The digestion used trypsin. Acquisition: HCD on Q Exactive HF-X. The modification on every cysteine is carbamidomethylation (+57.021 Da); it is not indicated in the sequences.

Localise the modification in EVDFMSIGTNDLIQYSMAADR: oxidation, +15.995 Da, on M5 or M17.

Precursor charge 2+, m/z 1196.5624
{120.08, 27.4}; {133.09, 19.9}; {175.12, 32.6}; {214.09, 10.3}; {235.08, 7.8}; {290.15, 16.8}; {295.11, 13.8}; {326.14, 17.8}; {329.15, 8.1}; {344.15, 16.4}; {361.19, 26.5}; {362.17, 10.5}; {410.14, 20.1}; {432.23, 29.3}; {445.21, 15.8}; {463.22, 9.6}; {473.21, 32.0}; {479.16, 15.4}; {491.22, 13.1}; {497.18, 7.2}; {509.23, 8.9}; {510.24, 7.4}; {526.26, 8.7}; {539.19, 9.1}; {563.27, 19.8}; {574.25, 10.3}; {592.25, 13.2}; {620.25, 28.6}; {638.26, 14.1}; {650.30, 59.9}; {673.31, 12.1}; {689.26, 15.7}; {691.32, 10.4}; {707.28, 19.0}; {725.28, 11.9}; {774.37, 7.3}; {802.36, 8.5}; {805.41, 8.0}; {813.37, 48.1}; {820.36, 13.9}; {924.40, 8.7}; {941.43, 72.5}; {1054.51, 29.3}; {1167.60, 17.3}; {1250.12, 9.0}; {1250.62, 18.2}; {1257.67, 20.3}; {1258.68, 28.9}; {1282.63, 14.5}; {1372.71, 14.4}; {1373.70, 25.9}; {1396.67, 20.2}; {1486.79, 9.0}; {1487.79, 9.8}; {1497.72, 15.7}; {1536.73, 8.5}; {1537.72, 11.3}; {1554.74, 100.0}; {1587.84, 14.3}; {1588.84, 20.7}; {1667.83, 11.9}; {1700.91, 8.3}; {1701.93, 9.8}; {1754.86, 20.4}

ion(s): y6 at 650.30, y8 at 941.43 and y14 at 1554.74 | fits: M5 | does not fit: M17. site: M5 | peptide: EVDFM[+15.9949]SIGTNDLIQYSMAADR.

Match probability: 0.99
Peak assignments:
  1554.74 y14
  941.43 y8
  650.30 y6
  813.37 y7
  175.12 y1
  473.21 b4-H2O
  432.23 y4
  1054.51 y9
  620.25 b5-H2O
  120.08 imm. F
  361.19 y3
  1754.86 y16
  1396.67 y12
  563.27 y5
  707.28 b6-H2O
  326.14 b3-H2O
  1167.60 y10
  290.15 y2
  344.15 b3
  1497.72 y13
  1282.63 y11
  638.26 b5
  820.36 b7-H2O
  295.11 int. FM[+15.9949]
  491.22 b4
  725.28 b6
  1667.83 y15
  1537.72 y14-NH3
  362.17 int. VDF
  463.22 a4
  924.40 y8-NH3
  1536.73 y14-H2O
  235.08 int. M[+15.9949]S
  497.18 int. DFM[+15.9949]S